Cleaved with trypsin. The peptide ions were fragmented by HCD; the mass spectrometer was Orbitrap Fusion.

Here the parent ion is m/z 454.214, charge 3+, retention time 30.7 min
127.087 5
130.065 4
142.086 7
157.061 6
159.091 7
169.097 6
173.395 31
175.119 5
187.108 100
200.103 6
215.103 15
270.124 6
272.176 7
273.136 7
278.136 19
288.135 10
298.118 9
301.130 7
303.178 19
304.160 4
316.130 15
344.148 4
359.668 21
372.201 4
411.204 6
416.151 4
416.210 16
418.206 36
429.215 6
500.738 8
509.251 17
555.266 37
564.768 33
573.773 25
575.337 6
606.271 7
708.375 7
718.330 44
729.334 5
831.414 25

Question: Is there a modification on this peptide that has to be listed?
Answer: Yes, report deamidation on N1 and deamidation on N8.

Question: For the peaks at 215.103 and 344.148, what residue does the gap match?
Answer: The match is glutamate (E): gap 129.045, residue mass 129.043.

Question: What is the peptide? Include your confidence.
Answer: N(deam)VEWLYHN(deam)GAR - high

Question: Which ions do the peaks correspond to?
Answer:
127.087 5 unknown
130.065 4 unknown
142.086 7 unknown
157.061 6 unknown
159.091 7 immonium W
169.097 6 unknown
173.395 31 unknown
175.119 5 y1
187.108 100 a2
200.103 6 unknown
215.103 15 b2
270.124 6 unknown
272.176 7 unknown
273.136 7 int(YH-CO)
278.136 19 y5^2
288.135 10 int(EW-CO)
298.118 9 int(EW-H2O)
301.130 7 int(YH)
303.178 19 y3
304.160 4 unknown
316.130 15 int(EW)
344.148 4 b3
359.668 21 y6^2
372.201 4 unknown
411.204 6 int(EWL-H2O)
416.151 4 unknown
416.210 16 y7^2
418.206 36 y4
429.215 6 int(EWL)
500.738 8 y8-NH3^2
509.251 17 y8^2
555.266 37 y5
564.768 33 y9-H2O^2
573.773 25 y9^2
575.337 6 unknown
606.271 7 unknown
708.375 7 unknown
718.330 44 y6
729.334 5 unknown
831.414 25 y7

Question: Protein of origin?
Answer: p-aminobenzoate N-oxygenase AurF (FEAC_14740, A0A0D8FUP8), residues 150 to 160.

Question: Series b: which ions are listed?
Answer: b2 and b3.